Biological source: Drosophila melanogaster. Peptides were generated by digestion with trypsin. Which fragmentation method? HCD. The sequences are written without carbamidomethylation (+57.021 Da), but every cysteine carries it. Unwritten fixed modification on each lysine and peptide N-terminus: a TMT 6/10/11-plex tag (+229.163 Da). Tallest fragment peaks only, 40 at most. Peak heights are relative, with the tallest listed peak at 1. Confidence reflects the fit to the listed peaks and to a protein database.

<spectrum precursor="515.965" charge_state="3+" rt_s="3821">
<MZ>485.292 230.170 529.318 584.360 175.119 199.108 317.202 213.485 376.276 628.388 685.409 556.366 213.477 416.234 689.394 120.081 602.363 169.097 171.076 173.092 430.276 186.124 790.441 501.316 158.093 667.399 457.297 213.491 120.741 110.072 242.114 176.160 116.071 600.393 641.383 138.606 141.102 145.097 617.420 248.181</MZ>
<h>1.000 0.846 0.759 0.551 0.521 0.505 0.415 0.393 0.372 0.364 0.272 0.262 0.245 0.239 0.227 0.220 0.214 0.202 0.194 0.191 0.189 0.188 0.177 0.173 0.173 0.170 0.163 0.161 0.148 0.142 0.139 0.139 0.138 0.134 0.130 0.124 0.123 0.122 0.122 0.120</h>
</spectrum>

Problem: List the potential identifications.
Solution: SPAISATSTAAAIR
Chance of being right: 99%

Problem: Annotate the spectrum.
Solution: 175.119 [y(1)], 430.276 [y(4)], 501.316 [y(5)], 602.363 [y(6)], 689.394 [y(7)], 790.441 [y(8)], 317.202 [b(1)], 485.292 [b(3)], 685.409 [b(5)], 158.093 [y(1)-NH3], 667.399 [b(5)-H2O], 457.297 [a(3)], 230.170 [tag ion]

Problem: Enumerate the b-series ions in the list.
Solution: b1, b3 and b5.

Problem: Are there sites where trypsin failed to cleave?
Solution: Missed cleavages: none.